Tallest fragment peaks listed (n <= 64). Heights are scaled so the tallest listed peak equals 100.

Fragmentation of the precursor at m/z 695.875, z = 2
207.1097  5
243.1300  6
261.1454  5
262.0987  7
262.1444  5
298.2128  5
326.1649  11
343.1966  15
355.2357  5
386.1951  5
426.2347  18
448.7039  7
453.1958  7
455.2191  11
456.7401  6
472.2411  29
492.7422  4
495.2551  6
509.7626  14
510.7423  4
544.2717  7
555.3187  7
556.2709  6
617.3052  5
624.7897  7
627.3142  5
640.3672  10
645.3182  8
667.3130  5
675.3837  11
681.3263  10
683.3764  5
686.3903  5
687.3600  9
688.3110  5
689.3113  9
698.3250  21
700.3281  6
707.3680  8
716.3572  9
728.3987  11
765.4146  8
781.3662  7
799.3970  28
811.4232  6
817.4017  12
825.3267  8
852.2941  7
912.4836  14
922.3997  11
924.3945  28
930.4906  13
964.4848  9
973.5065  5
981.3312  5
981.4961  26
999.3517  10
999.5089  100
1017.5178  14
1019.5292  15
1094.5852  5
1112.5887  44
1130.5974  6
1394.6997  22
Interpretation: TGALTNSATISLLE
Match probability: 99%
Other possibilities: n/a
Molecular formula: C59H103N15O23
Calculated mass: 1389.7351 Da
Matched intensity: 43%
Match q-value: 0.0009
Species: Caulobacter vibrioides
Stretches of unproven order: T1-L4, T5-S7, L13-E14
Fragment matches: {"243.1300": "y2-H2O", "261.1454": "y2", "343.1966": "b4", "426.2347": "b5-H2O", "627.3142": "b7-H2O", "645.3182": "b7", "675.3837": "y6", "687.3600": "parent-NH3²⁺", "716.3572": "b8", "799.3970": "b9-H2O", "817.4017": "b9", "912.4836": "b10-H2O", "930.4906": "b10", "999.5089": "b11-H2O", "1017.5178": "b11", "1112.5887": "b12-H2O", "1130.5974": "b12"}

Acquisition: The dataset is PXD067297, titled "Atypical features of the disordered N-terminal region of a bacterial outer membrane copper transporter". The sample derives from Caulobacter vibrioides NA1000. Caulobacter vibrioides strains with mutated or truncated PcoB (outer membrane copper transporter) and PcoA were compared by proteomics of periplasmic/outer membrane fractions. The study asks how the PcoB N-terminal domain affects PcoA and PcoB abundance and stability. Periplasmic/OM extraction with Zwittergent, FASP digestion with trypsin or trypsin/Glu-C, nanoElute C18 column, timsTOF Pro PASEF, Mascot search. The sample: strain: NA1000; medium: PYE. Cleavage enzyme: trypsin. Mass spectrometer: timsTOF Pro.